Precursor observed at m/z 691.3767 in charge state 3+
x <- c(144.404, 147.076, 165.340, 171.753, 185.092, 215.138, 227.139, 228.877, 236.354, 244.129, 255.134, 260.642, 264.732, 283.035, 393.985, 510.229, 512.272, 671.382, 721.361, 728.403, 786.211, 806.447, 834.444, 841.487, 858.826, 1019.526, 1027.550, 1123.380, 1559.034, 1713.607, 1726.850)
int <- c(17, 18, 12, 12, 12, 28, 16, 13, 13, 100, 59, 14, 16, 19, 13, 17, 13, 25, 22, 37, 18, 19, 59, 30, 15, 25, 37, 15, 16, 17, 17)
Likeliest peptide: SRNVTYLPSGQGTLLQLPQ
Confidence: tentative
Measured neutral mass: 2071.108 Da
Identified fragments: 244.13 is y2, 834.44 is b7, 721.36 is b6, 806.45 is a7, 147.08 is y1

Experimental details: Material from Sparus aurata was analysed. Conditions of this sample: material: liver; trial: overcrowding; time: 54 days. Cleavage enzyme: trypsin. The instrument used was Q Exactive.